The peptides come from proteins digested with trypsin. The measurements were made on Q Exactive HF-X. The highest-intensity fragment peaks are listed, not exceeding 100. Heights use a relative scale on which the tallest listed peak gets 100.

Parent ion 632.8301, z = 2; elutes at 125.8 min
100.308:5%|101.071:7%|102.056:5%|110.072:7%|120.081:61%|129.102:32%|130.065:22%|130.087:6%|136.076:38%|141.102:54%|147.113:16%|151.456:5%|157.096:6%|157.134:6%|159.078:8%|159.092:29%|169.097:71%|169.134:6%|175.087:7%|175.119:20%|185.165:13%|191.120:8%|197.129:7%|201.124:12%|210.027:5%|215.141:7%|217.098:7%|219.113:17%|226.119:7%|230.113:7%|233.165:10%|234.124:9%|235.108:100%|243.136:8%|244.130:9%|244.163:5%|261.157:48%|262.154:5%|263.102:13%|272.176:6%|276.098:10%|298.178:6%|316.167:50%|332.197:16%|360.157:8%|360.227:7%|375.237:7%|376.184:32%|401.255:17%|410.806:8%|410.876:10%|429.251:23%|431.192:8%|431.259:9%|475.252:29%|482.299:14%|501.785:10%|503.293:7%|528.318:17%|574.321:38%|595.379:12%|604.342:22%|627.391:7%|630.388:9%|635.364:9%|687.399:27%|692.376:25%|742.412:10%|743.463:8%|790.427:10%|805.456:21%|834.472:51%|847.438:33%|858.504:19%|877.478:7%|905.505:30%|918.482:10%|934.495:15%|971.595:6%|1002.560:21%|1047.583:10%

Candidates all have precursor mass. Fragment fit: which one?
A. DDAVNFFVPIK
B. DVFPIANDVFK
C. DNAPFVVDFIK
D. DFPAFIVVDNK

DFPAFIVVDNK, option D.

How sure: almost certain
Marked peaks:
* 120.081 = imm F
* 129.102 = y1-H2O
* 130.087 = y1-NH3
* 147.113 = y1
* 235.108 = a2
* 244.130 = y2-NH3
* 261.157 = y2
* 263.102 = b2
* 316.167 = int FPA
* 332.197 = int AFI
* 360.157 = b3
* 360.227 = int FIV
* 376.184 = y3
* 429.251 = int PAFI
* 431.192 = b4
* 475.252 = y4
* 501.785 = y9^2
* 528.318 = int PAFIV
* 574.321 = y5
* 627.391 = int PAFIVV
* 687.399 = y6
* 790.427 = b7
* 834.472 = y7
* 905.505 = y8
* 1002.560 = y9